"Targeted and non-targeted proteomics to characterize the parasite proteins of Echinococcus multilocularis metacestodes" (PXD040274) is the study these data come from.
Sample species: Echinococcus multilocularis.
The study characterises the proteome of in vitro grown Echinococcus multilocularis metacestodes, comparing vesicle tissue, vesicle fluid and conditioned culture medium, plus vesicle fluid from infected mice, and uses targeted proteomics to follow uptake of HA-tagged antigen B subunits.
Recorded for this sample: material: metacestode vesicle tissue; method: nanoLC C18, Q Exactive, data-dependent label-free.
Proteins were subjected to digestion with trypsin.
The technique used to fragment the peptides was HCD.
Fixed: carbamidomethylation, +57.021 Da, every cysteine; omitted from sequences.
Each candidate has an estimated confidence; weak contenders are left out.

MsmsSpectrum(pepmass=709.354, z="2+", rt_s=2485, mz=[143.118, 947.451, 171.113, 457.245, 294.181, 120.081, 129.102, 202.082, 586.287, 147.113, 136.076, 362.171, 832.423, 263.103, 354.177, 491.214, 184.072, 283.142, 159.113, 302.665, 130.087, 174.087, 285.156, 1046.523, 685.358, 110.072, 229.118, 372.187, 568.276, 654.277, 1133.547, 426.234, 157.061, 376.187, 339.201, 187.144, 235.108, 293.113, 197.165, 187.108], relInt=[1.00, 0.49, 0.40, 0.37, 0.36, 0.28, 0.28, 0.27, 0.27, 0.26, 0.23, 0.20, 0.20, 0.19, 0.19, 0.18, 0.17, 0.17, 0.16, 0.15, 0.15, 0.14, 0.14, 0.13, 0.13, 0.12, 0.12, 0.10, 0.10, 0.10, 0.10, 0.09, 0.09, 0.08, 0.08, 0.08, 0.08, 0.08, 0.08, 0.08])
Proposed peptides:
1. GLNSVDFVEYFK	very strong
Mods: none
Chemical formula: C67H96N14O20
Calculated monoisotopic mass: 1416.6925 Da
Intensity explained: 88%
Bonds covered: 10 of 11
Protein: Xaa pro aminopeptidase (EmuJ_000864100, A0A068YFP8)
Residues: 246-257
Organism: Echinococcus multilocularis
Peak assignments:
* 120.08 = immonium F
* 129.10 = y1-H2O
* 130.09 = y1-NH3
* 136.08 = immonium Y
* 143.12 = a2
* 147.11 = y1
* 159.11 = SV-CO internal
* 171.11 = b2
* 174.09 = NS-CO internal
* 184.07 = NS-H2O internal
* 187.11 = SV internal
* 202.08 = NS internal
* 229.12 = VE internal
* 235.11 = DF-CO internal
* 263.10 = DF internal
* 285.16 = b3
* 293.11 = EY internal
* 294.18 = y2
* 354.18 = b4-H2O
* 362.17 = VDF internal
* 372.19 = b4
* 376.19 = FVE internal
* 457.25 = y3
* 491.21 = DFVE internal
* 568.28 = b6-H2O
* 586.29 = b6
* 685.36 = y5
* 832.42 = b8
* 947.45 = y7
* 1046.52 = y8
* 1133.55 = y9